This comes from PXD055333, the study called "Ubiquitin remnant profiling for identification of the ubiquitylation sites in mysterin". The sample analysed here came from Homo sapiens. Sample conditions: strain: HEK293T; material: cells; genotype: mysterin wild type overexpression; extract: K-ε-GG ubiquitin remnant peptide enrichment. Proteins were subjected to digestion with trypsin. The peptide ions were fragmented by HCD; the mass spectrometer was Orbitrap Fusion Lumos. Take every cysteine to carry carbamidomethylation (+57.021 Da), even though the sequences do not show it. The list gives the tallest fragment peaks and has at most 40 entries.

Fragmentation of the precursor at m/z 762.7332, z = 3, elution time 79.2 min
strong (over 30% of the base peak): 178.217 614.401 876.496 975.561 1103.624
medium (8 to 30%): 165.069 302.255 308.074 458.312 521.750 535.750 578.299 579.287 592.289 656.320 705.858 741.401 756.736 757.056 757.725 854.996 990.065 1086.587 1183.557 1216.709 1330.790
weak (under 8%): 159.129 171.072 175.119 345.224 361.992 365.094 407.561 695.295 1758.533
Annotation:
- y1 +R, 175.119
- y3 +AV, 345.224
- y4 +L, 458.312
- y6 +GV, 614.401
- y8 +DF, 876.496
- y9 +V, 975.561
- y10 +Q, 1103.624
- y11 +I, 1216.709
- y14(2+) +K[GG]HL, 854.996
- y17(2+) +GNV, 990.065
- b2 +M[Oxidation]C, 308.074
- b3 +G, 365.094
- b8(2+), 535.750
- b9 +I, 1183.557
- b9(2+), 592.289
- b10(2+) +Q, 656.320
- b11(2+) +V, 705.858
- y10-NH3, 1086.587
- prec-CH4SO(3+), 741.401
- prec-H2O(3+), 756.736
- prec-NH3(3+), 757.056
Best hit: M[Oxidation]CGNVK[GG]HLIQVDFGVLAVR, 99%
Modified residues: oxidation on M1 and a diglycine remnant of ubiquitin on K6 | Elemental formula: C99H164N30O28S2 | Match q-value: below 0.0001 | Source protein: E3 ubiquitin-protein ligase RNF213 (RNF213, Q63HN8) | Observed mass: 2285.178 Da